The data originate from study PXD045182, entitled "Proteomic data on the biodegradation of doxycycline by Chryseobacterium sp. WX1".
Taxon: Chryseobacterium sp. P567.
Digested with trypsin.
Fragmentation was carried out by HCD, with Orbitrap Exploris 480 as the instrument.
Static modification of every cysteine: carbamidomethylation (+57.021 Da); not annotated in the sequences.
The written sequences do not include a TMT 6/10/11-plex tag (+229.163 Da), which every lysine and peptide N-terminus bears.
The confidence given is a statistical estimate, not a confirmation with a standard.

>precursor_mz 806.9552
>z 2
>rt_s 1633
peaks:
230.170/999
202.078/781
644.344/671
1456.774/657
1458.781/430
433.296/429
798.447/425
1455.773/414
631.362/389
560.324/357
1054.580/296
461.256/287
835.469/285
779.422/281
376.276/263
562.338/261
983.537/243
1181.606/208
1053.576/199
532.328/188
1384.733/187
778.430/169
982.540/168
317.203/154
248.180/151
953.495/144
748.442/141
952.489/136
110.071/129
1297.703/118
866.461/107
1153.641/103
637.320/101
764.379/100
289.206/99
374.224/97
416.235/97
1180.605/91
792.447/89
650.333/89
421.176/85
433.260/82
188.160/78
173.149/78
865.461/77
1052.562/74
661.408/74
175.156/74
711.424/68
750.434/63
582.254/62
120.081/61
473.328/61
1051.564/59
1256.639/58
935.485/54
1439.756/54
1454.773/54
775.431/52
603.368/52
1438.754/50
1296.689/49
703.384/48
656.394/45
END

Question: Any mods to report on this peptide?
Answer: No modifications to list.

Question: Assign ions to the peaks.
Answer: 120.08 = F immonium, 230.17 = cleaved tag, 289.21 = a1, 317.20 = b1, 374.22 = b2, 376.28 = y1, 433.26 = a3, 433.30 = y2, 461.26 = b3, 532.33 = a4, 560.32 = b4, 562.34 = y3, 603.37 = a5, 631.36 = b5, 661.41 = y4, 748.44 = y5, 750.43 = a6, 778.43 = b6, 835.47 = y6, 865.46 = b7, 952.49 = b8, 953.50 = b8 13C, 982.54 = y7, 1051.56 = b9, 1052.56 = b9 13C, 1053.58 = y8, 1180.61 = b10, 1296.69 = y11

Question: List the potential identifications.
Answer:
#1 SGSVAFSSVEGK (90%)

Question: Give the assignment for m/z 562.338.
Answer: The ion y3 accounts for m/z 562.338: the last 3 residues (EGK), charge 1+.

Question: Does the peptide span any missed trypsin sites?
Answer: Zero missed sites.